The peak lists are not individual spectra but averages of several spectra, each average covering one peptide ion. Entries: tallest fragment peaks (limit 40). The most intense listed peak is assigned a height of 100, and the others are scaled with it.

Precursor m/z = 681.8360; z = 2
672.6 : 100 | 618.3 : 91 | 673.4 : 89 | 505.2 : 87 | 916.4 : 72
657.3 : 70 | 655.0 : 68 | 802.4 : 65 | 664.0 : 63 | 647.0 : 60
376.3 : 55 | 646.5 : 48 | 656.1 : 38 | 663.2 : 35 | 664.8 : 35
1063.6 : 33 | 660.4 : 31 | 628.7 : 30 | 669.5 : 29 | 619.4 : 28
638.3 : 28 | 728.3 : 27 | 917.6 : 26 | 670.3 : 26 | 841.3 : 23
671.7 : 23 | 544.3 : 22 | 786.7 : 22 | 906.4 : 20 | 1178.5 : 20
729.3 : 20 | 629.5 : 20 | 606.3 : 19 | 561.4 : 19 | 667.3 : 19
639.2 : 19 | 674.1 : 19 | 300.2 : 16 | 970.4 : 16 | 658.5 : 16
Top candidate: SPDFNLALESNR (99%)
Share of listed intensity explained: 52%
Backbone bonds with an ion: 8 of 11
Labelled peaks:
672.6 : 100 prec-H2O²⁺ | 618.3 : 91 y(5) | 673.4 : 89 ? | 505.2 : 87 y(4) | 916.4 : 72 y(8)
657.3 : 70 b(6)-NH3 | 655.0 : 68 ? | 802.4 : 65 y(7) | 664.0 : 63 ? | 647.0 : 60 ?
376.3 : 55 y(3) | 646.5 : 48 ? | 656.1 : 38 ? | 663.2 : 35 ? | 664.8 : 35 ?
1063.6 : 33 y(9) | 660.4 : 31 ? | 628.7 : 30 ? | 669.5 : 29 ? | 619.4 : 28 y(5) iso1
638.3 : 28 y(11)²⁺ | 728.3 : 27 b(7)-NH3 | 917.6 : 26 y(8) iso1 | 670.3 : 26 ? | 841.3 : 23 b(8)-NH3
671.7 : 23 ? | 544.3 : 22 b(5)-NH3 | 786.7 : 22 ? | 906.4 : 20 ? | 1178.5 : 20 y(10)
729.3 : 20 ? | 629.5 : 20 ? | 606.3 : 19 ? | 561.4 : 19 b(5) | 667.3 : 19 ?
639.2 : 19 ? | 674.1 : 19 ? | 300.2 : 16 b(3) | 970.4 : 16 b(9)-NH3 | 658.5 : 16 ?

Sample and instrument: The analysed material came from Schizosaccharomyces pombe. Fragmented using CID. Fragment tolerance: 0.5 m/z.